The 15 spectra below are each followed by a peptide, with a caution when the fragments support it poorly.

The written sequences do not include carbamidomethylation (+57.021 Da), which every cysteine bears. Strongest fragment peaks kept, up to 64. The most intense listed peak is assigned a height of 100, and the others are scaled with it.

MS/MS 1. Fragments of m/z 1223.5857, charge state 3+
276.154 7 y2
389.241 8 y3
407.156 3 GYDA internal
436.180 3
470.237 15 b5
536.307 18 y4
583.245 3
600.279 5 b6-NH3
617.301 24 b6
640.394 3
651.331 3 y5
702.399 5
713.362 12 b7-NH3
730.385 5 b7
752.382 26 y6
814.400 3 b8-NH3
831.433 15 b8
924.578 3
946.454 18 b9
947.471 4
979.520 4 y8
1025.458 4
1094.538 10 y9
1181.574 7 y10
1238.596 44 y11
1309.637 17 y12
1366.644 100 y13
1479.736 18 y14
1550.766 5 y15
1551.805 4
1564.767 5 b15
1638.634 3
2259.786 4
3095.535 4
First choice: NGANLFLTDPSGTYIGYDAM[Oxidation]AIGAGSDQVTDFLEK as its M+1 isotope
Assignment confidence: 90%
Modifications: oxidation on M20
Chemical formula: C161H243N39O57S
Explained intensity: 90%
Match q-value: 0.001
Source protein: Proteasome subunit alpha (psmA1, A0A060HMB0)
Protein's organism: Nitrososphaera viennensis
Precursor neutral mass: 3667.735 Da (M+1 peak)

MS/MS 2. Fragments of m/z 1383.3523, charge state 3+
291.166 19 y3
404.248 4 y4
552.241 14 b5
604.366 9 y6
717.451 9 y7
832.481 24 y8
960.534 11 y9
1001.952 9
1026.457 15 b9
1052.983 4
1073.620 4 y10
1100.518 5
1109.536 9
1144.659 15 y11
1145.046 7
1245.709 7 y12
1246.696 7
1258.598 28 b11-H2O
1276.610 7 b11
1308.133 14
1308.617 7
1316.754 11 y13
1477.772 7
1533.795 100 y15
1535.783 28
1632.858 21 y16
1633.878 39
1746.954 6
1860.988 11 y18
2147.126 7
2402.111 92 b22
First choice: IHGEDFNNVHLHEASSVDTLADIVGCATALQDLSLLGSK as its M+1 isotope
Assignment confidence: 90%
Modifications: only the fixed ones
Chemical formula: C178H284N50O62S
Explained intensity: 73%
Source protein: Nickel pincer cofactor biosynthesis protein LarC (NVIE_013770, A0A060HR12)
Protein's organism: Nitrososphaera viennensis
Precursor neutral mass: 4147.035 Da (M+1 peak)

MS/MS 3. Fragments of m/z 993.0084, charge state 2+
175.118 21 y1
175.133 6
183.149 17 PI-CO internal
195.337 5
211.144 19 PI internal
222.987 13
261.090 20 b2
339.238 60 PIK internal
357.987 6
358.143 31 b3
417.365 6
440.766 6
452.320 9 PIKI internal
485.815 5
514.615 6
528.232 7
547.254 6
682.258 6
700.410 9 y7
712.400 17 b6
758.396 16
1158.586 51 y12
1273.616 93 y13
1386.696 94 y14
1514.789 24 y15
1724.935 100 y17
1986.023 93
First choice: MEPIKIDGSQGEGGGQILR
Assignment confidence: 90%
Modifications: none
Chemical formula: C83H141N25O29S
Explained intensity: 76%
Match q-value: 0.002
Source protein: RNA 3'-terminal phosphate cyclase (rtcA, A0A060HG08)
Protein's organism: Nitrososphaera viennensis
Precursor neutral mass: 1984.002 Da
Cleavage: one end was not made by the enzyme

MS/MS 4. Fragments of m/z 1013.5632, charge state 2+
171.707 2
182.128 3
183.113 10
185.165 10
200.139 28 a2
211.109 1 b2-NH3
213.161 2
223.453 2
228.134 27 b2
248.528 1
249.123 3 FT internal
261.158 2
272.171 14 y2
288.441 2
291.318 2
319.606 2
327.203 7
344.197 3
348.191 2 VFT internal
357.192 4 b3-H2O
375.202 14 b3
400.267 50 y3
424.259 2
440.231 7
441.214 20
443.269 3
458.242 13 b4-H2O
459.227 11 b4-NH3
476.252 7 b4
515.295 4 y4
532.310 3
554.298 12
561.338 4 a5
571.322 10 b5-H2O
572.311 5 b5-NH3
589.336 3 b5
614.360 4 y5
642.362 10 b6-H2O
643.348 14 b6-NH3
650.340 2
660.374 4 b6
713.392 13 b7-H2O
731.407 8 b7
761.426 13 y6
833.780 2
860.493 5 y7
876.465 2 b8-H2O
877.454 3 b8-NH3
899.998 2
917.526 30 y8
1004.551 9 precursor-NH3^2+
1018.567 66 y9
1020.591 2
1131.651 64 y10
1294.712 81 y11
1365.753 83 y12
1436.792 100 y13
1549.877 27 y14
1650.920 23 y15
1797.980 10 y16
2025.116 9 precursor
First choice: QVFTLAAYITGVFVDKPR as its M+1 isotope
Assignment confidence: 99%
Modifications: none
Chemical formula: C96H149N23O25
Explained intensity: 89%
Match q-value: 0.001
Source protein: Putative 3-isopropylmalate dehydratase (NVIE_009730, A0A060HNQ9)
Protein's organism: Nitrososphaera viennensis
Precursor neutral mass: 2025.112 Da (M+1 peak)

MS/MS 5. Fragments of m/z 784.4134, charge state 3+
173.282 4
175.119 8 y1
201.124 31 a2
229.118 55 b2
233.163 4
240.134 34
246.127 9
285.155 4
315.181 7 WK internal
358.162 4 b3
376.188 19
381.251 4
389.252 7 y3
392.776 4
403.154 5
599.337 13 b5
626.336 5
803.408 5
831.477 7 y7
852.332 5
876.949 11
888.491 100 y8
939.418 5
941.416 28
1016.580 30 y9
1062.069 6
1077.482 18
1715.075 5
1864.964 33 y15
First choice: VEEKLFECLWKGTNNLITR as its M+1 isotope
Assignment confidence: 99%
Modifications: only the fixed ones
Chemical formula: C105H168N28O31S
Explained intensity: 63%
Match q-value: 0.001
Source protein: Putative CPISPR-associated protein Cas7 (cas7-1, A0A060HS64)
Protein's organism: Nitrososphaera viennensis
Precursor neutral mass: 2350.218 Da (M+1 peak)

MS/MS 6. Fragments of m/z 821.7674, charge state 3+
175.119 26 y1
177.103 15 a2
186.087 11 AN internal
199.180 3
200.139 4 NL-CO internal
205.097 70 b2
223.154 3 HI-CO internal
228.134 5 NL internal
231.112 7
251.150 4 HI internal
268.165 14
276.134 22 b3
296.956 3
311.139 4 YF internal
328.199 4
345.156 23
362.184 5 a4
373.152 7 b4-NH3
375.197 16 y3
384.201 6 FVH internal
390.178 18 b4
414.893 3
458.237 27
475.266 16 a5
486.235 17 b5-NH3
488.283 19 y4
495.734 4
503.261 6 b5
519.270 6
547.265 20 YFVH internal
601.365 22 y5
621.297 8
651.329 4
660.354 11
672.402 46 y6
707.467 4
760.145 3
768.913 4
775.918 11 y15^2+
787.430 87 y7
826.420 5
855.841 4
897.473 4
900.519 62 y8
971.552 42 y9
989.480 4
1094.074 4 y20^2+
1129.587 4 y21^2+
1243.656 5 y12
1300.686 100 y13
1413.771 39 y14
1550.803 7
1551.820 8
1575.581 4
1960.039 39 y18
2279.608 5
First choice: FGANLYFVHIGSNAALDAILAER as its M+1 isotope
Assignment confidence: 99%
Modifications: none
Chemical formula: C113H172N30O32
Explained intensity: 82%
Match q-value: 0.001
Source protein: Putative amidohydrolase family protein (NVIE_001640, A0A060HC53)
Protein's organism: Nitrososphaera viennensis
Precursor neutral mass: 2462.280 Da (M+1 peak)

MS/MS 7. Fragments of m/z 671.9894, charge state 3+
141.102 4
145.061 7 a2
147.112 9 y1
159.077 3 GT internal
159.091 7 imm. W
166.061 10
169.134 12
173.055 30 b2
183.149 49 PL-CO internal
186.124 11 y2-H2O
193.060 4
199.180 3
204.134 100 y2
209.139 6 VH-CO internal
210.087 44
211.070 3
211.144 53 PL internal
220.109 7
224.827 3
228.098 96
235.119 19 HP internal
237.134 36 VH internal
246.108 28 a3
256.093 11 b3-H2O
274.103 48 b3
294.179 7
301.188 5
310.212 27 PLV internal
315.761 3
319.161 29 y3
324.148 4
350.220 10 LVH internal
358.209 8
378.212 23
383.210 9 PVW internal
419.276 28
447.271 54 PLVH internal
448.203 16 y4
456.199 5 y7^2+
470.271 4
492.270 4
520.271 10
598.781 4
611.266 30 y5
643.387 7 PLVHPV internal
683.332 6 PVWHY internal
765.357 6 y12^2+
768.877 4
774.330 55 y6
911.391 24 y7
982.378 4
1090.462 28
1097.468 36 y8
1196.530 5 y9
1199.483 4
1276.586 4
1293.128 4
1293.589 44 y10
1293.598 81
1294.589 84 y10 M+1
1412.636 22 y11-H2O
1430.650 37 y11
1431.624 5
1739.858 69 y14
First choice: DGTPLVHPVWHYYEDGK as its M+1 isotope
Assignment confidence: 99%
Modifications: none
Chemical formula: C94H129N23O27
Explained intensity: 70%
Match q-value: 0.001
Source protein: Putative FMN-binding pyridoxamine 5'-phosphate oxidase (NVIE_007130, A0A060HP30)
Protein's organism: Nitrososphaera viennensis
Precursor neutral mass: 2012.946 Da (M+1 peak)

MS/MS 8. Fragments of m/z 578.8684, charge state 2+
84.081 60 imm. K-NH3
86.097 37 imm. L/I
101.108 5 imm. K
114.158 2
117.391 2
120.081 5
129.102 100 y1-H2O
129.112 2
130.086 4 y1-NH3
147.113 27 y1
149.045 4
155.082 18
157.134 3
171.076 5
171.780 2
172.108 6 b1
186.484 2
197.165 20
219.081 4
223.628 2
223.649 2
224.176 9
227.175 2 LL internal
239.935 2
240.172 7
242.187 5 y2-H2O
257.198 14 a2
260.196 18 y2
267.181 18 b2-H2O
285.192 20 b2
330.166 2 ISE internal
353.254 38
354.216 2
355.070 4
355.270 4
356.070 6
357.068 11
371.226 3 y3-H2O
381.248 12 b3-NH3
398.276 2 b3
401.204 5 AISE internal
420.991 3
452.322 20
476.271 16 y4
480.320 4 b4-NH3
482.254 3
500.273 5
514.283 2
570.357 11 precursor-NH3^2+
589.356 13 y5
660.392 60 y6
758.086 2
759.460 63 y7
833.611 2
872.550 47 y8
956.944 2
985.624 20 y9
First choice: [Carbamyl]-KLLVAISEIK
Assignment confidence: 90%
Modifications: carbamylation on the N-terminus
Chemical formula: C53H97N13O15
Explained intensity: 74%
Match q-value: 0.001
Source protein: Small ribosomal subunit protein uS13 (rps13p, A0A060HPB0)
Protein's organism: Nitrososphaera viennensis
Precursor neutral mass: 1155.722 Da

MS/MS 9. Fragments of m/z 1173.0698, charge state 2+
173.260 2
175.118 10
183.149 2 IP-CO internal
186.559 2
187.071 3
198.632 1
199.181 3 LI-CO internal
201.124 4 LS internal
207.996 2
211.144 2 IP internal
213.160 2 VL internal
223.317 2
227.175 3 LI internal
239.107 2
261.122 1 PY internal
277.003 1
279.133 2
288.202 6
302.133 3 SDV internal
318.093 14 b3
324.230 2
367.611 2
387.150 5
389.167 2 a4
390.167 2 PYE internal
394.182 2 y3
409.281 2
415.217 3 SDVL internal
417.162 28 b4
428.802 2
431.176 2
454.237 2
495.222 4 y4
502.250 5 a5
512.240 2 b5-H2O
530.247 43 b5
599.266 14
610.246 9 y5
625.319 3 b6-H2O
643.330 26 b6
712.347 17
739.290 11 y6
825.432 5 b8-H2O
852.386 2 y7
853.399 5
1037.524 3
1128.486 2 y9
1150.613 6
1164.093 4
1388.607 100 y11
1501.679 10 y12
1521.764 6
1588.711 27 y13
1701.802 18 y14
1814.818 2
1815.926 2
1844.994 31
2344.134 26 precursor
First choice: DSDVLILSIPYEFIEDTCSK as its M+1 isotope
Assignment confidence: 99%
Modifications: only the fixed ones
Chemical formula: C104H162N22O37S
Explained intensity: 72%
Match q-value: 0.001
Source protein: Putative NADPH-dependent F420 reductase (NVIE_027500, A0A060HVF9)
Protein's organism: Nitrososphaera viennensis
Precursor neutral mass: 2344.125 Da (M+1 peak)

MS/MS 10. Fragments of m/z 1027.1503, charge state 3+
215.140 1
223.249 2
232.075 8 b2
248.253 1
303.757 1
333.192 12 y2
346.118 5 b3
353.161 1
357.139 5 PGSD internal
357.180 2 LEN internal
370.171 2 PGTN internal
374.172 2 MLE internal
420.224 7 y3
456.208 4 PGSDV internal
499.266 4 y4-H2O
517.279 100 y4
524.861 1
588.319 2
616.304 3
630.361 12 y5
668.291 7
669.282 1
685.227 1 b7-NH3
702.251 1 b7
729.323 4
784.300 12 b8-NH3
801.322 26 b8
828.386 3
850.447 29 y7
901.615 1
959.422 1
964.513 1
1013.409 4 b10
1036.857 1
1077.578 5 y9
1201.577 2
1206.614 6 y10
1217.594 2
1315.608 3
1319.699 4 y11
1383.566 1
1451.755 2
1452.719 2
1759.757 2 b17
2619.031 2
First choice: ACNPGSDVPDPGTNFVMLENIGYIPSWK as its M+1 isotope
Assignment confidence: 90%
Modifications: only the fixed ones
Chemical formula: C137H204N34O43S2
Explained intensity: 84%
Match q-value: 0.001
Source protein: Uncharacterized protein (NVIE_026590, A0A060HNA2)
Protein's organism: Nitrososphaera viennensis
Precursor neutral mass: 3078.429 Da (M+1 peak)

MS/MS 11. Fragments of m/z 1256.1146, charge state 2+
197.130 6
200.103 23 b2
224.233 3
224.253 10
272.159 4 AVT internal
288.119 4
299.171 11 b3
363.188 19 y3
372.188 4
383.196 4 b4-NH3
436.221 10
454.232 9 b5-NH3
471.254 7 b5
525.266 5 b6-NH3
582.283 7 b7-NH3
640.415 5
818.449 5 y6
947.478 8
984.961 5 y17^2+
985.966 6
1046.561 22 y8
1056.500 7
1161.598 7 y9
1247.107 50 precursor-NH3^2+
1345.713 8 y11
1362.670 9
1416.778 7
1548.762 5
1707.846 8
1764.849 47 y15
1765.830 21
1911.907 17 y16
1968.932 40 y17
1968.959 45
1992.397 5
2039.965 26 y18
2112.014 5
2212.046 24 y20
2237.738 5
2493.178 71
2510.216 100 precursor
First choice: QAVTAAGFGCMAAIDVERWLSEK as its M+1 isotope
Assignment confidence: 99%
Modifications: only the fixed ones
Chemical formula: C109H172N30O34S2
Explained intensity: 64%
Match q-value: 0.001
Source protein: Thioredoxin reductase (trxB, A0A060HHJ1)
Protein's organism: Nitrososphaera viennensis
Precursor neutral mass: 2510.215 Da (M+1 peak)

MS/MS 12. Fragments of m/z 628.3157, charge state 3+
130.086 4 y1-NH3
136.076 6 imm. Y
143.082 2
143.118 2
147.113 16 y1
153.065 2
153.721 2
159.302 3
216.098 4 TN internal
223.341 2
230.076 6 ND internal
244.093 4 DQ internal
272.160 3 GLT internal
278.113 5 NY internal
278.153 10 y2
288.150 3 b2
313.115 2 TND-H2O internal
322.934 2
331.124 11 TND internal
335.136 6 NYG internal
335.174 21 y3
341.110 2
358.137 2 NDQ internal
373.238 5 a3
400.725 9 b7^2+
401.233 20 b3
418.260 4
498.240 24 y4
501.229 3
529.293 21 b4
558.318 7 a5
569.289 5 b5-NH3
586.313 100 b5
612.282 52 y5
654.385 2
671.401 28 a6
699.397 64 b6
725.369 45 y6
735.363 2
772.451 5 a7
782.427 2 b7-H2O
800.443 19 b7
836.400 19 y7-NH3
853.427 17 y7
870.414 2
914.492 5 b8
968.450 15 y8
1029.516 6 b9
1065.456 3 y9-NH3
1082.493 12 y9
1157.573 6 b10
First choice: RMLQGLTNDQINYGMK as its M+1 isotope
Assignment confidence: 99%
Modifications: none
Chemical formula: C79H132N24O25S2
Explained intensity: 95%
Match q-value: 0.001
Source protein: Putative digeranylgeranylglycerophospholipid reductase (NVIE_012510, A0A060HFV5)
Protein's organism: Nitrososphaera viennensis
Precursor neutral mass: 1881.925 Da (M+1 peak)

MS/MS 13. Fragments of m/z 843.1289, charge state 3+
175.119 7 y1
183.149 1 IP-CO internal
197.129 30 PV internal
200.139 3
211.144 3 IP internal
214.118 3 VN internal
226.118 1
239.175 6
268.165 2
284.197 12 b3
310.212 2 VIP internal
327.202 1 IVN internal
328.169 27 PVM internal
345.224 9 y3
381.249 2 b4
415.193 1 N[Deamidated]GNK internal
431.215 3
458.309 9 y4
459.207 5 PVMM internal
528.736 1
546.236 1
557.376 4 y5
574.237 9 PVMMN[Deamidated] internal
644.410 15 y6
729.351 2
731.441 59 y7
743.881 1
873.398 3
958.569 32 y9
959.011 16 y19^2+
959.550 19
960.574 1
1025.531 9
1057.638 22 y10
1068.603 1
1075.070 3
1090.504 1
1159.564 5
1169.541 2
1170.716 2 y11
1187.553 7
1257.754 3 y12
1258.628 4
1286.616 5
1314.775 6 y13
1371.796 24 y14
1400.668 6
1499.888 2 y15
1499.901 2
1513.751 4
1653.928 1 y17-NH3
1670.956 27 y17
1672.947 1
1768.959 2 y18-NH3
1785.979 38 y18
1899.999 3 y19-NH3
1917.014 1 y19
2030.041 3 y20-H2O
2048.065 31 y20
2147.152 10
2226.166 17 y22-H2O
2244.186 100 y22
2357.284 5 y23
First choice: AVIPVMMN[Deamidated]GNKGGSIVNISSVLGIR
Assignment confidence: 95%
Modifications: deamidation on N8
Chemical formula: C109H191N31O33S2
Explained intensity: 84%
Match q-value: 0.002
Source protein: 3-oxoacyl-(Acyl-carrier-protein) reductase (fabG, A0A060HK75)
Protein's organism: Nitrososphaera viennensis
Precursor neutral mass: 2526.365 Da

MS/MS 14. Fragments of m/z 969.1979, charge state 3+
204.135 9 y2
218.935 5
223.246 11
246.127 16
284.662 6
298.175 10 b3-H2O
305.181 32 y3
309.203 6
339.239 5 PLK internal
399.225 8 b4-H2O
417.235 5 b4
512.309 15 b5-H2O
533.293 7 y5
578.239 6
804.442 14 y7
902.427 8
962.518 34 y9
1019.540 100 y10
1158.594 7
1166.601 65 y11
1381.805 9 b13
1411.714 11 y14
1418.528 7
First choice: TTLTLTPLKPTDVLSSAFGGTTK[Acetyl]DITGK
Assignment confidence: 40%
Precursor neutral mass: 2904.572 Da

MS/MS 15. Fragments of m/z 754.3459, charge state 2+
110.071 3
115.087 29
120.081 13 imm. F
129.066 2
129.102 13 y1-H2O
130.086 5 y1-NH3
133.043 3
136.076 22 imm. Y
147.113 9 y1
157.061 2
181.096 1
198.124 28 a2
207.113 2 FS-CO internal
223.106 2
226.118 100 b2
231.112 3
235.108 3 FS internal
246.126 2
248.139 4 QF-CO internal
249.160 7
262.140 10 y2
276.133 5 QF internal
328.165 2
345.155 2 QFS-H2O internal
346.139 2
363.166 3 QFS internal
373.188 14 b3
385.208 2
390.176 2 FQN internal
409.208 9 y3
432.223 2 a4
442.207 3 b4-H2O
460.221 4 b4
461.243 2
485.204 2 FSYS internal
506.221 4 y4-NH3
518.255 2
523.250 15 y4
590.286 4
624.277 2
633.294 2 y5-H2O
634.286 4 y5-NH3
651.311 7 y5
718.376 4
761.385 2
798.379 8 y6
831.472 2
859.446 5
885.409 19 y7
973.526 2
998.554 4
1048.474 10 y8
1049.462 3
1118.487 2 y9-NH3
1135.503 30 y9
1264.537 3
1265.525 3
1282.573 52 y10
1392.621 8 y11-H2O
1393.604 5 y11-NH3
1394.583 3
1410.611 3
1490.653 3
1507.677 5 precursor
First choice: PQFSYSFQNFDK
Assignment confidence: 99%
Modifications: none
Chemical formula: C71H94N16O21
Explained intensity: 80%
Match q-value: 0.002
Source protein: Large ribosomal subunit protein uL22 (rpl22p, A0A060HD96)
Protein's organism: Nitrososphaera viennensis
Precursor neutral mass: 1506.677 Da
Cleavage: one end was not made by the enzyme

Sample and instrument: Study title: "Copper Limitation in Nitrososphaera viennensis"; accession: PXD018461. The sample was prepared from Nitrososphaera viennensis EN76. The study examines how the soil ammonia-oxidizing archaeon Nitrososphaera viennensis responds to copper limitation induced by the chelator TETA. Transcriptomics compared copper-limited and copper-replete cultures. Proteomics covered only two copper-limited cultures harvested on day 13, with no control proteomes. Biomass filtered, bead-beating lysis, TRIzol protein extraction, methanol/acetone wash, in-solution Lys-C/trypsin digestion, desalting; 0.5 µg peptides on EASY-Spray C18, label-free DDA HCD on Q Exactive Plus. Digestion of the proteins employed trypsin. The instrument used was Q Exactive Plus. The software merged each recognised isotope cluster into one peak at charge 1.